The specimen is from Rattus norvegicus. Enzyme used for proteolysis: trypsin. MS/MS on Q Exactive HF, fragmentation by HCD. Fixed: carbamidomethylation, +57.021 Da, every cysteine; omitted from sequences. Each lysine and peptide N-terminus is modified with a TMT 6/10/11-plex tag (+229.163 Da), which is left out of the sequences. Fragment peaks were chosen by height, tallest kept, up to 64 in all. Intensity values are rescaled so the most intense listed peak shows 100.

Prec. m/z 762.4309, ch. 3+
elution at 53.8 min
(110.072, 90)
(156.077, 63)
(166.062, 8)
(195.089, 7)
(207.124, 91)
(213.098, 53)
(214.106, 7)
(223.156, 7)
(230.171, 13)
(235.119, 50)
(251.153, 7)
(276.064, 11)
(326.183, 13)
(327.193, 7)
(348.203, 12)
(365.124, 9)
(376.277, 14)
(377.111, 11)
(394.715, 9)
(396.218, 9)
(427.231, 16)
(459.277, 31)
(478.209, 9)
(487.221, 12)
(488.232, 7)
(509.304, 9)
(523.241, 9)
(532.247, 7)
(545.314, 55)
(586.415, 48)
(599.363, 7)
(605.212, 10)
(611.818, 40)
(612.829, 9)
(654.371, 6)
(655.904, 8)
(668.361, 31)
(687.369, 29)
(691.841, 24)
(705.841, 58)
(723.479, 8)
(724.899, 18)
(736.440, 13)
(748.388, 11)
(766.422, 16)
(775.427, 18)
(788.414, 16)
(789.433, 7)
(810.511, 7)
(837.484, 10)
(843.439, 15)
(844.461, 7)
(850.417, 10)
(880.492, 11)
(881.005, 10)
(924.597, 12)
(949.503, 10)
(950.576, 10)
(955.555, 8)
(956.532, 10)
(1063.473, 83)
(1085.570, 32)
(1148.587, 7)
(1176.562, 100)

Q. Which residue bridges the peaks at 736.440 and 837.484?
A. Here the gap is 101.044, a match for threonine (T) with its residue mass of 101.048.

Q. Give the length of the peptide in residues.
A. Length: 19 residues.

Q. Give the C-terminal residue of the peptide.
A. H, histidine.

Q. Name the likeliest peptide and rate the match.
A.
- SLDPSNLEHLITPLVTIGH, near certain

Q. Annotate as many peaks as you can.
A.
mz,ion
156.077,y1 +H
213.098,y2 +G
326.183,y3 +I
427.231,y4 +T
736.440,y7 +PLV
837.484,y8 +T
950.576,y9 +I
545.314,b3 +SLD
843.439,b6 +PSN
956.532,b7 +L
1085.570,b8 +E
611.818,b9²⁺ +H
668.361,b10²⁺ +L
724.899,b11²⁺ +I
775.427,b12²⁺ +T
880.492,b14²⁺ +PL
195.089,y2-H2O
766.422,b12-H2O²⁺
110.072,Imm-H
230.171,whole tag